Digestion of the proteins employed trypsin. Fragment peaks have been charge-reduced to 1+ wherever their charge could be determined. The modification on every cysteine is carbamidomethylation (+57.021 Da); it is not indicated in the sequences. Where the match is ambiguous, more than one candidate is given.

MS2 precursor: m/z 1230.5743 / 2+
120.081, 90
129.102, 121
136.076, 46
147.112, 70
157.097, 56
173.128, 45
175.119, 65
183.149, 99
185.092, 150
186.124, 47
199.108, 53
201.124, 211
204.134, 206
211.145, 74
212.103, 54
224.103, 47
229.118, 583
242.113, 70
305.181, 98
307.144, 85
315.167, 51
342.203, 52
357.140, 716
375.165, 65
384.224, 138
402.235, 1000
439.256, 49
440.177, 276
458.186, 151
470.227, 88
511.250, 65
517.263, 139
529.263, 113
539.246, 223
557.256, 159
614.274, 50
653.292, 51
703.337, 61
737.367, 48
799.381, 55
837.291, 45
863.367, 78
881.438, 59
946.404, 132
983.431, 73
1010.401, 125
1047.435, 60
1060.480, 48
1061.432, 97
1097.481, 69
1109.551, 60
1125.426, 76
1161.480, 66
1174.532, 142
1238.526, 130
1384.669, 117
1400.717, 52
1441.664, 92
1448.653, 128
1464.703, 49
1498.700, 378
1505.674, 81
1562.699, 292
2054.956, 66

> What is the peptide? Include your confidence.
VELPSGDTVGGPILDM(ox)CWDPTGK (confidence 99%)

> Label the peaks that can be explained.
y(4) (402.235), int PSGD (357.140), b(2) (229.118), y(14)-CH4SO (1498.700), y(14) (1562.699), a(2) (201.124), y(2) (204.134), int PSGDTV (557.256), int PSGDT (458.186), int PS (185.092), y(5) (517.263), y(4)-H2O (384.224), y(8)-CH4SO (946.404), y(10) (1238.526), y(12) (1448.653), y(8) (1010.401), y(1)-H2O (129.102), int LP-CO (183.149), y(3) (305.181), y(9)-CH4SO (1061.432), y(13) (1505.674), y(7) (863.367), y(9) (1125.426), int LP (211.145), int PSG (242.113), y(1) (147.112), y(20)-CH4SO (2054.956), y(6) (703.337), b(12) (1109.551), int VG (157.097), b(8) (799.381), int GGP (212.103), int PT (199.108), b(3) (342.203), int TVGG (315.167), b(4) (439.256), y(2)-H2O (186.124), int PSG-H2O (224.103)